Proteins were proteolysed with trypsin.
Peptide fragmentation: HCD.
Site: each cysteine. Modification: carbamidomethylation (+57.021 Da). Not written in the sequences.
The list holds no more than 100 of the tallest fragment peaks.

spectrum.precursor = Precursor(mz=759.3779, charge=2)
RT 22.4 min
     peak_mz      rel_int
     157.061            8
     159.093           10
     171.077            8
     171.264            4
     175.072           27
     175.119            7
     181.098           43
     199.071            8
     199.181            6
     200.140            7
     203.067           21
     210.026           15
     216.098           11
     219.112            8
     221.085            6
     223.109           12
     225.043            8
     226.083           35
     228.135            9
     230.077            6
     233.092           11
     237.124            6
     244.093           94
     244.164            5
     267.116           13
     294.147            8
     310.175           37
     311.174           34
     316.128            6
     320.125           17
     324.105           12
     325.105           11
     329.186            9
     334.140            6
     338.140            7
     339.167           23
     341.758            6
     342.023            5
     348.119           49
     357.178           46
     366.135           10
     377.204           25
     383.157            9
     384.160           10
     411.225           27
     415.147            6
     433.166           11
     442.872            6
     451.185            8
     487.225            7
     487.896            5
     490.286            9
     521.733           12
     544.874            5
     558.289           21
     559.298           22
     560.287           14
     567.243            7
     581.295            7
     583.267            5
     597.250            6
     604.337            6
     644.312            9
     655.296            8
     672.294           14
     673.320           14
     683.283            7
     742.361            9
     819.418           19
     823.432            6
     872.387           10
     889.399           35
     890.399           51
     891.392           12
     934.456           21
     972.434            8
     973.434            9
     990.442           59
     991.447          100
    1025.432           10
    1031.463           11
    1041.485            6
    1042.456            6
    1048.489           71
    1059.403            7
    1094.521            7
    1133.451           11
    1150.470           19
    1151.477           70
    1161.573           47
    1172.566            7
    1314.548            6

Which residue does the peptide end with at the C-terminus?
Lysine, K.

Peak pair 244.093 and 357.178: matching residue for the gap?
Taking the difference yields 113.085, in agreement with leucine or isoleucine (L/I), residue mass 113.084.

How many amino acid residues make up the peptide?
It contains 13 residues.

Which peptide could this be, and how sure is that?
ENIINDSQNITEK
Probability correct: 99%

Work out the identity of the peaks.
216.10 → a2
226.08 → b2-H2O
244.09 → b2
329.19 → a3
339.17 → b3-H2O
357.18 → b3
377.20 → y3
490.29 → y4
581.30 → y10²⁺
604.34 → y5
819.42 → y7
934.46 → y8
1031.46 → y9-NH3
1048.49 → y9
1161.57 → y10
Further peaks fit a co-eluting peptide: DSYCTESDFTYK (2+, m/z 758.30): b2 203.07, y2 310.18, y3 411.23, y5 673.32, y7 889.40, y8 990.44, y9 1150.47